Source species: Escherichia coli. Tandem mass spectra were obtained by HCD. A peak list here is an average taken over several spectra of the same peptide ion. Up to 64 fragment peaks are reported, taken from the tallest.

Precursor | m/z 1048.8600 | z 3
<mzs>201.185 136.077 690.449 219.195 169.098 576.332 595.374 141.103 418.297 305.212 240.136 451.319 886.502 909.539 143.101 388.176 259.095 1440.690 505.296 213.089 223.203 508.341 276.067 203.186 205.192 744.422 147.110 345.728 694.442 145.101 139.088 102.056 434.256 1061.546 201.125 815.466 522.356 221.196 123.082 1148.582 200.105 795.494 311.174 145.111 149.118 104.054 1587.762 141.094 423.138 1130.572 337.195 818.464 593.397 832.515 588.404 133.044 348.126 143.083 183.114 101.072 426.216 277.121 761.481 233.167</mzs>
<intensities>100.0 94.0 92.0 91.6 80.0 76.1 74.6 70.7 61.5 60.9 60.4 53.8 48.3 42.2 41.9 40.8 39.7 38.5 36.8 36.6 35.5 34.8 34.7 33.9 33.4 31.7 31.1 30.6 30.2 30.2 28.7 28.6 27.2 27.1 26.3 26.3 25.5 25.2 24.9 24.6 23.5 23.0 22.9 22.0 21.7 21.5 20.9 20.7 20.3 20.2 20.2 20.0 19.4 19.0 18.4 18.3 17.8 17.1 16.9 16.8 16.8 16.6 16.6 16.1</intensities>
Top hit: [+304.2054]-IGIDDQDSYEFLC[+57.0215]DFINTVSGK[+304.2054]
Conf.: 0.99
PTMs: an iTRAQ 8-plex tag on the N-terminus, carbamidomethylation on C13 and an iTRAQ 8-plex tag on K22
Elemental formula: C125[13C]14H214N32[15N]2O46S
Share of listed intensity explained: 35%
Bonds covered: 13 of 21
Source protein: tRNA-dihydrouridine(20/20a) synthase (dusA, P32695)
Location: 156-177
Protein's organism: Escherichia coli
Order not shown by the fragments: G2-I3, Q6-D7, Y9-E10, L12-I16
Ions assigned: 451.319 [y1 +K[+304.2054]] | 508.341 [y2 +G] | 595.374 [y3 +S] | 694.442 [y4 +V] | 795.494 [y5 +T] | 909.539 [y6 +N] | 418.297 [b1 +[+304.2054]-I] | 588.404 [b3 +GI] | 818.464 [b5 +DD] | 1061.546 [b7 +QD] | 1148.582 [b8 +S] | 1440.690 [b10 +YE] | 1587.762 [b11 +F] | 576.332 [y8-H2O 2+] | 1130.572 [b8-H2O] | 423.138 [int(C[+57.0215]DF)] | 101.072 [immonium Q] | 102.056 [immonium E] | 133.044 [immonium C(cam)] | 136.077 [immonium Y] | 305.212 [whole tag]